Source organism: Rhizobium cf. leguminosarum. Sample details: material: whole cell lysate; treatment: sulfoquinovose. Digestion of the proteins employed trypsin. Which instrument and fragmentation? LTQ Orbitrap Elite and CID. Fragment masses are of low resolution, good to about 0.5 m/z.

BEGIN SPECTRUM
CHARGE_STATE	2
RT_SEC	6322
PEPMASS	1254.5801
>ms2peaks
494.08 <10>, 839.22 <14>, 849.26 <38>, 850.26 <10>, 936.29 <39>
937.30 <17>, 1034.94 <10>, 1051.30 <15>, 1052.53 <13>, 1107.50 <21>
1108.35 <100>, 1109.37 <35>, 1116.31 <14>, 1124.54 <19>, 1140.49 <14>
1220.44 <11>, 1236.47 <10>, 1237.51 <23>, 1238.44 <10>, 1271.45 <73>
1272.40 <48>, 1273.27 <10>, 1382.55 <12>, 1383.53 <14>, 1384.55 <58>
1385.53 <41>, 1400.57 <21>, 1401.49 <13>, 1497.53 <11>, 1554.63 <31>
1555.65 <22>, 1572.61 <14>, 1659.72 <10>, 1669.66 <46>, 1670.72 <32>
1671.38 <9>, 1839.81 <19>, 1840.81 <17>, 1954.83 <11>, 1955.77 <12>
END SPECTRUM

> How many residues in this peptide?
Length: 22 residues.

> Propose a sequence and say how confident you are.
NYYLDGIDGLLYGDSPEEGYVR
Match probability: 0.99
Alternative assignments: none

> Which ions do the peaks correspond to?
494.08: y4; 849.26: y7; 936.29: y8; 1051.30: y9; 1108.35: y10; 1271.45: y11; 1384.55: y12; 1497.53: y13; 1554.63: y14; 1669.66: y15; 1839.81: y17; 1954.83: y18; 1034.94: y19^2; 1116.31: y20^2; 839.22: b7; 1124.54: b10; 1237.51: b11; 1400.57: b12; 1572.61: b14; 1659.72: b15; 1220.44: b11-NH3; 1382.55: b12-H2O; 1383.53: b12-NH3; 850.26: y7 M+1; 1109.37: y10 M+1; 1238.44: b11 M+1; 1272.40: y11 M+1; 1385.53: y12 M+1; 1401.49: b12 M+1; 1555.65: y14 M+1; 1670.72: y15 M+1; 1840.81: y17 M+1; 1955.77: y18 M+1

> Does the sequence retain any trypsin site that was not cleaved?
No missed cleavages.